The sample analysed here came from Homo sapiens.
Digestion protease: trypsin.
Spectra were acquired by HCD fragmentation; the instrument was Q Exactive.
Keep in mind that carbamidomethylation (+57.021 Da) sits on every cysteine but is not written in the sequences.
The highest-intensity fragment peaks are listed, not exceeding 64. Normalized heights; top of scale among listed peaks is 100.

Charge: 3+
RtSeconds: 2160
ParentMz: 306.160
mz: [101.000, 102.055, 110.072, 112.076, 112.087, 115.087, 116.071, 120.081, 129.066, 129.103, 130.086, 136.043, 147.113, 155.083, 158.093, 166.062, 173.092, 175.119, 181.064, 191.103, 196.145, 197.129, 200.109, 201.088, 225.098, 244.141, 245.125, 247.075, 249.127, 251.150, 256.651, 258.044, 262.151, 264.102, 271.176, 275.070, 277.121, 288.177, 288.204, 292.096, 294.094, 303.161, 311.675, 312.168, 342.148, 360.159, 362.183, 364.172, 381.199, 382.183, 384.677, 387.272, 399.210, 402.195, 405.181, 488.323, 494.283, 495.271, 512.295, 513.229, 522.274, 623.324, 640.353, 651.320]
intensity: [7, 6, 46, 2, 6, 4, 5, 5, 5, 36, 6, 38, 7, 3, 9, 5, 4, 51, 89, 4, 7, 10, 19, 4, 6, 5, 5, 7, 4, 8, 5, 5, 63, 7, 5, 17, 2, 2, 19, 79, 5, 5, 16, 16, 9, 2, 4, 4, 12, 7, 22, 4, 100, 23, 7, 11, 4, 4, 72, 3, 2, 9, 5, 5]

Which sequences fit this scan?
IM[Dioxidation]QIHSR
ID confidence: good, 90%

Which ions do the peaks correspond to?
imm(H) 110.07; imm(R-NH3) 112.09; y1-NH3 158.09; y1 175.12; y3-H2O^2 191.10; y3^2 200.11; internal HS 225.10; y2-H2O 244.14; y2-NH3 245.13; a2 249.13; internal IH 251.15; y4^2 256.65; y2 262.15; internal M[Dioxidation]Q-CO 264.10; b2 277.12; internal M[Dioxidation]Q 292.10; y5-H2O^2 311.68; y5-NH3^2 312.17; y3-H2O 381.20; y3-NH3 382.18; y3 399.21; y6^2 402.20; b3 405.18; y4-H2O 494.28; y4-NH3 495.27; y4 512.30; y5-NH3 623.32; y5 640.35

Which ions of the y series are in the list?
y1, y2, y3, y4, y5 and y6.

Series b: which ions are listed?
b2 and b3.